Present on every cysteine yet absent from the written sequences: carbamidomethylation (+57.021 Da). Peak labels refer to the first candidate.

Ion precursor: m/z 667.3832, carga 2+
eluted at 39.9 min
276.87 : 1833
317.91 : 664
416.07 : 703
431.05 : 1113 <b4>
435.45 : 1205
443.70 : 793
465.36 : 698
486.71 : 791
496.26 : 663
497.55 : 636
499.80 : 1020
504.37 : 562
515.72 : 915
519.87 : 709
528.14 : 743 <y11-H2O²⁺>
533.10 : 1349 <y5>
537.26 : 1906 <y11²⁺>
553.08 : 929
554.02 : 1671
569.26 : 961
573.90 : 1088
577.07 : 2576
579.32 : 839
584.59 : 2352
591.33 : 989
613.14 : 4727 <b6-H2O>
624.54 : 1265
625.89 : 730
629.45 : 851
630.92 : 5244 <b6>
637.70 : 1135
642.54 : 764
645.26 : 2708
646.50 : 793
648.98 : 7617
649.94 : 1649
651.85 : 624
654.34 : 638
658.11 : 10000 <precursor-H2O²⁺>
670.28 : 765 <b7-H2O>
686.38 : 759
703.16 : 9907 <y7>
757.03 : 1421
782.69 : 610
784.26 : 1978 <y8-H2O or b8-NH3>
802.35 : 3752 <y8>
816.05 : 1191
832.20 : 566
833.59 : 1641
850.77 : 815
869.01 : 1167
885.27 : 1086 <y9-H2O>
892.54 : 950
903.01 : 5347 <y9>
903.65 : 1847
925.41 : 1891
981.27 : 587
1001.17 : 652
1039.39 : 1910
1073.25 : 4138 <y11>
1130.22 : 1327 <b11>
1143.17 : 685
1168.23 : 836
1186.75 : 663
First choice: FLGLTVGLNTNGK (prob. 0.99)
Chemical formula: C60H100N16O18; Precursor mass error: +8.8 ppm; Matched intensity: 47%; Bonds covered: 6 of 12; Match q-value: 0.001; Protein: Protein translocase subunit SecA (secA, A0A2T5IMH3); Species: Trichococcus patagoniensis; Observed mass: 1332.752 Da; Residues the ladder does not order: F1-L2, G3-L4, G7-L8, N9-N11, G12-K13

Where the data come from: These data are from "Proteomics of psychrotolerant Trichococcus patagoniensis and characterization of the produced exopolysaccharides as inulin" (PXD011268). Species of origin: Trichococcus patagoniensis. Sample details: strain: DSM 18806T; material: cells; treatment: growth at 0 °C; extract: French press lysate, in-gel tryptic digest; fraction: gel slice a. Proteins were cut into peptides with trypsin. Data were collected with CID fragmentation on LTQ Orbitrap. MS2 resolution: low (0.5 m/z tolerance).